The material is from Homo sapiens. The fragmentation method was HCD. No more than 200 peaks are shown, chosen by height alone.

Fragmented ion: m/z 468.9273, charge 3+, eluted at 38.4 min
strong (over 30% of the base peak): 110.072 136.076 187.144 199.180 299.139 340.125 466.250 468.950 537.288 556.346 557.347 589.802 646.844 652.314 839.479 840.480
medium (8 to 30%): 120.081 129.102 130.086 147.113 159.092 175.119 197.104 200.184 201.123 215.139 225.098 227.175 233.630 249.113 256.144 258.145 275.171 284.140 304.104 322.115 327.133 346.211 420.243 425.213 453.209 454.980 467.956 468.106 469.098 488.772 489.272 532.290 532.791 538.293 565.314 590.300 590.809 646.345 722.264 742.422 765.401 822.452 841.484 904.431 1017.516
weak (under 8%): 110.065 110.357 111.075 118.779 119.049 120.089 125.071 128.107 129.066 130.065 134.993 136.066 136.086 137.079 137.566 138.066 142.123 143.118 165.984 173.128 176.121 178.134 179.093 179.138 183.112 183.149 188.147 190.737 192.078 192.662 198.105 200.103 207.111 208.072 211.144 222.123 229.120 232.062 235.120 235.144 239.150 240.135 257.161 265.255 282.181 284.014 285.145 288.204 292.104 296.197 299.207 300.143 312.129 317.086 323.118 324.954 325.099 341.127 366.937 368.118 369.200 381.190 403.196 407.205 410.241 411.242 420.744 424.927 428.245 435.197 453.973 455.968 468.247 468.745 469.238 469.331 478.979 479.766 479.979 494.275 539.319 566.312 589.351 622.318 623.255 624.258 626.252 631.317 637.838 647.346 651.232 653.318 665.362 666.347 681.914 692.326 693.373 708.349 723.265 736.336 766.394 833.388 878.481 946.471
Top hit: IIDSHPWPLAQK
Match confidence: confident
Formula: C66H101N17O17 | Precursor error: +2.8 ppm | Matched intensity: 53% | From protein: Carboxylesterase 3 (CES3, Q6UWW8) | Protein positions: 263-274 | Precursor neutral mass: 1403.760 Da | Order not fixed by the main ion series: none
Ions assigned:
110.07  H immonium
111.08  H immonium 13C
129.10  y1-H2O
130.09  y1-NH3
147.11  y1
159.09  W immonium
183.15  PL-CO internal
197.10  SH-CO internal
198.11  SH-CO internal 13C
199.18  a2
200.10  AQ internal
200.18  a2 13C
201.12  ID-CO internal
211.14  PL internal
225.10  SH internal
227.18  b2
229.12  ID internal
235.12  HP internal
256.14  PW-CO internal
257.16  y2-H2O
258.15  y2-NH3
275.17  y2
282.18  PLA internal
284.14  PW internal
285.15  PW internal 13C
322.12  DSH-H2O internal
323.12  DSH-H2O internal 13C
340.13  DSH internal
341.13  DSH internal 13C
346.21  y3
381.19  PWP internal
410.24  PLAQ internal
420.24  y7²⁺
420.74  y7²⁺ 13C
425.21  b7²⁺
453.21  IDSH internal
488.77  y8²⁺
489.27  y8²⁺ 13C
494.28  PWPL internal
532.29  y9²⁺
532.79  y9²⁺ 13C
539.32  y5-NH3
556.35  y5
557.35  y5 13C
565.31  PWPLA internal
589.80  y10²⁺
590.30  y10²⁺ 13C
637.84  y11-NH3²⁺
646.35  y11²⁺
693.37  PWPLAQ internal
742.42  y6
822.45  y7-NH3
839.48  y7
840.48  y7 13C
841.48  y7 13C2
946.47  b8